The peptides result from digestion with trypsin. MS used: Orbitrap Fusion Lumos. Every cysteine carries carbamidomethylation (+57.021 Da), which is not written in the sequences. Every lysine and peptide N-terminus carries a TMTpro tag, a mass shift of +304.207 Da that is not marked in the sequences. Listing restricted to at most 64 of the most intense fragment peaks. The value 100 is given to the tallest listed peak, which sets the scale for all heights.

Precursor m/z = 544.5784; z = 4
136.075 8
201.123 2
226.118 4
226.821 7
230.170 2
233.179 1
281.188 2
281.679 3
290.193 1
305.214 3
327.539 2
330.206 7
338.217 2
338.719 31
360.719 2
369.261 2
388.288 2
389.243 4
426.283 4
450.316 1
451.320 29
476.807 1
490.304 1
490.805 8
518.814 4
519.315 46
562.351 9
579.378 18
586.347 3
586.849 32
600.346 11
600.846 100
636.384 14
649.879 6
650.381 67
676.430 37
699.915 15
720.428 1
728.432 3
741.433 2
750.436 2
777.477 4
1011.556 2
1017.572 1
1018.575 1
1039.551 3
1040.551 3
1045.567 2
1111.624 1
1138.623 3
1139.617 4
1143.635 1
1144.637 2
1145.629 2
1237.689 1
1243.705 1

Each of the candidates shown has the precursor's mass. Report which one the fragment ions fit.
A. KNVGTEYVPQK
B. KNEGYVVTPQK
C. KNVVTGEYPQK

Best fit: B
Totals of matched b and y ions: 8 for A, 15 for B and 8 for C.

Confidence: 99%
Ion assignments:
136.075	imm(Y)
201.123	int. VT
226.118	int. PQ
281.679	y2-17^2
290.193	y2^2
305.214	whole tag
330.206	y3-17^2
338.719	y3^2
369.261	b1^2
389.243	y4^2
426.283	b2^2
451.320	y1
490.805	b3^2
519.315	b4^2
562.351	y2-17
579.378	y2
600.846	b5^2
650.381	b6^2
676.430	y3
699.915	b7^2
741.433	b8-18^2
750.436	b8^2
777.477	y4